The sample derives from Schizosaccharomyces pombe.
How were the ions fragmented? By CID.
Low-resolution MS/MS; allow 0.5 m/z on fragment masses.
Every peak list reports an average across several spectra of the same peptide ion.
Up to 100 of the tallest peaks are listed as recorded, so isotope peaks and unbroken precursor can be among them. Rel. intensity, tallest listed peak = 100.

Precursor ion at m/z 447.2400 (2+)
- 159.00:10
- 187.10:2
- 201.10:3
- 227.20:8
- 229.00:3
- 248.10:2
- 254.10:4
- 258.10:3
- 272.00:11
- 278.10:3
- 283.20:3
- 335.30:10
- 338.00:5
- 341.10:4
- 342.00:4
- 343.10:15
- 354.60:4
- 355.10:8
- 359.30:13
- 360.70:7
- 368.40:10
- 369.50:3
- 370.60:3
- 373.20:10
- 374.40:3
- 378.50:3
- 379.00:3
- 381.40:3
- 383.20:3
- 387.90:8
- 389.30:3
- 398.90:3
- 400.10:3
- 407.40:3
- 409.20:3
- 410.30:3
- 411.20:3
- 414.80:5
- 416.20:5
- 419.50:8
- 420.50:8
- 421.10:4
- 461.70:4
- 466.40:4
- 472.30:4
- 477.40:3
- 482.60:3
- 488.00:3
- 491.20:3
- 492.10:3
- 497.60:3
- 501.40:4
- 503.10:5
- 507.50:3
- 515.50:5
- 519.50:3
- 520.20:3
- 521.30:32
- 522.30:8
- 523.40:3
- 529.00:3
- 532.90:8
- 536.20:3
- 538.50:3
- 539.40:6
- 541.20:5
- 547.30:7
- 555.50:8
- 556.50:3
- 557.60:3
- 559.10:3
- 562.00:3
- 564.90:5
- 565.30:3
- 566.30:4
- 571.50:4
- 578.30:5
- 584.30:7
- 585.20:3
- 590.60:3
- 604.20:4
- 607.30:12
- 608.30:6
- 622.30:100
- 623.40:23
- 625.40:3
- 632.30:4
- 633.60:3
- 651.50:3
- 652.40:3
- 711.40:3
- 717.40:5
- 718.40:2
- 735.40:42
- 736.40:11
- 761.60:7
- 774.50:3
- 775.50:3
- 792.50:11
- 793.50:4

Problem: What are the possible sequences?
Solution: TGLTWSTK
Assignment confidence: secure, 99%

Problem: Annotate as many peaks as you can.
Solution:
248.10: y2
335.30: y3
521.30: y4
622.30: y5
735.40: y6
368.40: y6^2
792.50: y7
272.00: b3
373.20: b4
359.30: y6-H2O^2
387.90: y7-H2O^2
254.10: b3-H2O
355.10: b4-H2O
374.40: b4+i
522.30: y4+i
623.40: y5+i
736.40: y6+i
793.50: y7+i

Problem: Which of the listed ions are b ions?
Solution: b3 and b4.

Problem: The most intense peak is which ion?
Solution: The m/z 622.30 peak is y5, meaning the last 5 residues (TWSTK), charge 1+.

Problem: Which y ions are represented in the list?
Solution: y2, y3, y4, y5, y6 and y7.